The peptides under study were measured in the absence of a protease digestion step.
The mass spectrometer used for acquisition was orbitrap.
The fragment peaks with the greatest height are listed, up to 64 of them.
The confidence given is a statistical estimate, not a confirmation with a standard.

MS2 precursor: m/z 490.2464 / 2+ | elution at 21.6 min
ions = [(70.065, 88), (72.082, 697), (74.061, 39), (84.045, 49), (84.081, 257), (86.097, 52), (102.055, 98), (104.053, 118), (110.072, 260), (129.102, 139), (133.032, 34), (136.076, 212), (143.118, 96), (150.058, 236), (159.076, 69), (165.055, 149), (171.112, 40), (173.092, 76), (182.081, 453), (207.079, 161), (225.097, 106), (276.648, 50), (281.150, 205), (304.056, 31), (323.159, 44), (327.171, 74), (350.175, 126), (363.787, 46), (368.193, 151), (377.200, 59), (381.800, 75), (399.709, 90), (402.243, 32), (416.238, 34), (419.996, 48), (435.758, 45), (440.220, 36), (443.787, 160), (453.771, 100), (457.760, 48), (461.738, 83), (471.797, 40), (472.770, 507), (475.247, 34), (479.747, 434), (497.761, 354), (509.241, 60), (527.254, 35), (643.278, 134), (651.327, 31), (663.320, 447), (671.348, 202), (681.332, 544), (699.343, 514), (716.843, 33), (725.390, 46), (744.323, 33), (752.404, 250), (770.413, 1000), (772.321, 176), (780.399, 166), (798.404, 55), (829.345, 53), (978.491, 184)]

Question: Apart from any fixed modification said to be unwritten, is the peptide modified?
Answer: No modifications to list.

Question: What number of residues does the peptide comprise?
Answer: It contains 9 residues.

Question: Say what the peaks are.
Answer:
mz,ion
72.082,imm V
74.061,imm T
84.081,imm K-NH3
110.072,imm H
136.076,imm Y
182.081,y1
225.097,b2
281.150,y2
350.175,b7²⁺
399.709,b8²⁺
440.220,b4
509.241,b5-H2O
527.254,b5
671.348,a7
681.332,b7-H2O
699.343,b7
770.413,a8
780.399,b8-H2O
798.404,b8

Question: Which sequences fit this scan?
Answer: HSKSSTAVY
ID confidence: 99%

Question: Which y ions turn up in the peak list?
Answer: y1 and y2.

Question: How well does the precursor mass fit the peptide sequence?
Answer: The deviation from the calculated m/z of 490.2458 is +1.2 ppm.